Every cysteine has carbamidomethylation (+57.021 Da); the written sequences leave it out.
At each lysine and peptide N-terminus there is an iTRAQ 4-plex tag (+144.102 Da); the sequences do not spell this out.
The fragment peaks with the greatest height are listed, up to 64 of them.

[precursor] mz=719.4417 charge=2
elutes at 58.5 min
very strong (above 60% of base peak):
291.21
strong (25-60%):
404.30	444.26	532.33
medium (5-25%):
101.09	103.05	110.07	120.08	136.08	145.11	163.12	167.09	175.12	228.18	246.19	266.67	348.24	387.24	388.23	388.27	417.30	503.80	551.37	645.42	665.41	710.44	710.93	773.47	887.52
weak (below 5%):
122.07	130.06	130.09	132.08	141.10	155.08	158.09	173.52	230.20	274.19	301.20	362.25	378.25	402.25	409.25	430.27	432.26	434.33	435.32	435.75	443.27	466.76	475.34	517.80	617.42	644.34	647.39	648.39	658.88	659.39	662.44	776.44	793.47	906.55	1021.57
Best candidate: KDLQNFLK (99%)
PTMs: only the fixed ones | Error: -2.0 ppm | Bonds covered: 7 of 7 | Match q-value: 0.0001 | Organism: Homo sapiens | Order taken from the database: none
Assigned peaks:
291.21: y1 +K
404.30: y2 +L
551.37: y3 +F
665.41: y4 +N
793.47: y5 +Q
906.55: y6 +L
1021.57: y7 +D
417.30: b1 +K
532.33: b2 +D
645.42: b3 +L
773.47: b4 +Q
387.24: b4++
887.52: b5 +N
444.26: b5++
517.80: b6++ +F
274.19: y1-NH3
648.39: y4-NH3
776.44: y5-NH3
435.75: b5-NH3++
617.42: a3
710.44: p-H2O++
710.93: p-NH3++
120.08: immonium F
145.11: whole tag

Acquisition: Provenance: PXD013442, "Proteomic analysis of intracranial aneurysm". Taxon: Homo sapiens. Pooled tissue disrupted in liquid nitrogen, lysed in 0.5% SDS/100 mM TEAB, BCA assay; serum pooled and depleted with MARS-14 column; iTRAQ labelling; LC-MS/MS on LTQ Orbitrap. Sample conditions: material: brain vessel tissue; groups in itraq mix: control and three intracranial aneurysm subgroups (pooled). Protease: trypsin. Spectra were acquired by HCD fragmentation; the instrument was LTQ Orbitrap.